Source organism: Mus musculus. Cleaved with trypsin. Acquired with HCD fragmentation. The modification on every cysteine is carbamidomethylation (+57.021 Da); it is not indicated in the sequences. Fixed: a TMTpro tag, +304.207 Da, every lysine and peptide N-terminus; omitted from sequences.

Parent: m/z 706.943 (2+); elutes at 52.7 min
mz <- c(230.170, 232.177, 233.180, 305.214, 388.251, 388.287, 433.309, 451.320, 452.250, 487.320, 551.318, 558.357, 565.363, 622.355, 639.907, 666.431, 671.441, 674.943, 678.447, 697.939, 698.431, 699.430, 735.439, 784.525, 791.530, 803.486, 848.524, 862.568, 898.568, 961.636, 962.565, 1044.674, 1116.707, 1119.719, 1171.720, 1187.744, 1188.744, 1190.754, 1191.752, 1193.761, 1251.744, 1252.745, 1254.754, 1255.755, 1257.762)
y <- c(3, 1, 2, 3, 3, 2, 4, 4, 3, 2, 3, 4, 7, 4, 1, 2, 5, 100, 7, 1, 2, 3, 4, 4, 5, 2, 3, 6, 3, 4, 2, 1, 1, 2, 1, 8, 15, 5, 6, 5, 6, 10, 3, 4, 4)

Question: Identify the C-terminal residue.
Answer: Residue: lysine (K).

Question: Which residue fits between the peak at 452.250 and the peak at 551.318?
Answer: The observed gap, 99.068, agrees with the residue mass of valine (V), 99.068.

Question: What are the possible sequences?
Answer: M(ox)VALLNK, almost certain, 99%

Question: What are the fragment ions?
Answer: 451.320 (y1) | 565.363 (y2) | 678.447 (y3) | 791.530 (y4) | 862.568 (y5) | 961.636 (y6) | 452.250 (b1) | 551.318 (b2) | 622.355 (b3) | 735.439 (b4) | 848.524 (b5) | 962.565 (b6) | 433.309 (y1-H2O) | 487.320 (b2-CH4SO) | 558.357 (b3-CH4SO) | 671.441 (b4-CH4SO) | 784.525 (b5-CH4SO) | 898.568 (b6-CH4SO) | 674.943 (prec-CH4SO(2+)) | 697.939 (prec-H2O(2+)) | 698.431 (prec-NH3(2+)) | 305.214 (cleaved tag)